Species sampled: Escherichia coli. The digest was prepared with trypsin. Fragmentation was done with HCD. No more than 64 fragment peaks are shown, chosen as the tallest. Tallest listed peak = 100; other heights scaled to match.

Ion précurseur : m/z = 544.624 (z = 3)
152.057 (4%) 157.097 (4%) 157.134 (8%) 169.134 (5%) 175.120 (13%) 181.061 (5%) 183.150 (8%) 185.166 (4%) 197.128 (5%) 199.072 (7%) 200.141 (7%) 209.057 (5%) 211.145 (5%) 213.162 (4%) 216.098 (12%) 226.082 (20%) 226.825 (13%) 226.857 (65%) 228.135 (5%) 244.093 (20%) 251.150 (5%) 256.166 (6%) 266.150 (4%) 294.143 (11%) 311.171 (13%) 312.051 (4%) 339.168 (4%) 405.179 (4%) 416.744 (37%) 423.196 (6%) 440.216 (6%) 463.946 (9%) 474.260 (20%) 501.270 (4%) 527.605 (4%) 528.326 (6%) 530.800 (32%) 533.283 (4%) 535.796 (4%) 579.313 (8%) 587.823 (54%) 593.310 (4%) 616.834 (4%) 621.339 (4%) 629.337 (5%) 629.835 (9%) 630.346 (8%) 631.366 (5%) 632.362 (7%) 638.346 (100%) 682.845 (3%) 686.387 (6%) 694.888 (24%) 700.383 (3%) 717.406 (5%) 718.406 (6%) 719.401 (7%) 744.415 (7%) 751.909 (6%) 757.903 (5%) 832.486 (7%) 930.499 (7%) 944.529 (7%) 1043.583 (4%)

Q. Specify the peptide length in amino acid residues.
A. A total of 14 residues.

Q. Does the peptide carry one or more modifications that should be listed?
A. The answer is no.

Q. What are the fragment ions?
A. [(175.120, "y(1)"), (200.141, "int NI-28"), (216.098, "a(2)"), (226.082, "b(2)-18"), (228.135, "int NI"), (244.093, "b(2)"), (339.168, "b(3)-18"), (416.744, "y(7)(2+)"), (440.216, "b(4)-18"), (474.260, "y(8)(2+)"), (528.326, "y(4)-17"), (530.800, "y(9)(2+)"), (579.313, "y(10)-17(2+)"), (587.823, "y(10)(2+)"), (629.337, "y(11)-18(2+)"), (629.835, "y(11)-17(2+)"), (638.346, "y(11)(2+)"), (694.888, "y(12)(2+)"), (744.415, "y(6)-17"), (751.909, "y(13)(2+)"), (832.486, "y(7)")]

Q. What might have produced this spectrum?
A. {"ENITNLDACITRLR": "99%"}